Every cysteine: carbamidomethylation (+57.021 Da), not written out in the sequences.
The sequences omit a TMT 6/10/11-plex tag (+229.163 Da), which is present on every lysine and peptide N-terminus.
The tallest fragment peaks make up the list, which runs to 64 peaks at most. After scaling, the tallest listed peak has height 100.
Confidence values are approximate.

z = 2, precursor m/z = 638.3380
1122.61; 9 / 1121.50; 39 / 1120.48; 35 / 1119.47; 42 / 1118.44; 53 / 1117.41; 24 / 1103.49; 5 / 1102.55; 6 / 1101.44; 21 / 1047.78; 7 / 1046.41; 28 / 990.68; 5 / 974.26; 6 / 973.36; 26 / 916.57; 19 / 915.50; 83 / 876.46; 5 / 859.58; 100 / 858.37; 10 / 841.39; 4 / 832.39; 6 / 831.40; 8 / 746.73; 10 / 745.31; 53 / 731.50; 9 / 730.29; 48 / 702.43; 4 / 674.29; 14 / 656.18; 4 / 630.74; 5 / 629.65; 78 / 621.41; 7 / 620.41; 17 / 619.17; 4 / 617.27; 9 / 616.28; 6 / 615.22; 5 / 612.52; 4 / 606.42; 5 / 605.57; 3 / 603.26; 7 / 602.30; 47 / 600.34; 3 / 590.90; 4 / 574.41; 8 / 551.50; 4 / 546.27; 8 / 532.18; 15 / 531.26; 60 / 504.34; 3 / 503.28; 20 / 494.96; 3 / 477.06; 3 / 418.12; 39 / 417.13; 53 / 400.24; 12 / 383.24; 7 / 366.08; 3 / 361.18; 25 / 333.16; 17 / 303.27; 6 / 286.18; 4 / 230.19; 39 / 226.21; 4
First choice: MGIAQENQR
Estimated probability: 0.99
Mods: only the fixed ones | Formula: C49[13C]4H91N16[15N]O17S | Precursor mass error: +0.8 ppm | Bonds covered: 8 of 8 | From protein: Sterile alpha motif domain-containing protein 12 (Samd12, Q0VE29) | Residues: 122-130 | Taxon: Mus musculus
Explained peaks: b(6)+ = 859.58, y(8)+ = 915.50, prec-H2O++ = 629.65, b(3)+ = 531.26, y(3)+ = 417.13, y(6)+ = 745.31, b(5)+ = 730.29, b(4)+ = 602.30, b(7)+ = 973.36, b(1)+ = 361.18, b(8)+ = 1101.44, a(3)+ = 503.28, y(8)+ isotope = 916.57, a(1)+ = 333.16, b(3)+ isotope = 532.18, y(5)+ = 674.29, b(2)-H2O+ or y(3)-NH3+ = 400.24, y(7)+ = 858.37, y(4)+ = 546.27, a(6)+ = 831.40, b(4)+ isotope = 603.26, y(2)+ = 303.27, b(7)+ isotope = 974.26, b(8)+ isotope = 1102.55, a(5)+ = 702.43, y(5)-H2O+ = 656.18, y(2)-NH3+ = 286.18

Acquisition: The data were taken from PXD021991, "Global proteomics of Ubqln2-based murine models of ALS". Species listed for the study: Homo sapiens and Mus musculus. The protein sample was treated with trypsin for digestion. Fragmentation mode: CID. The fragment scans are low resolution (about ±0.5 m/z).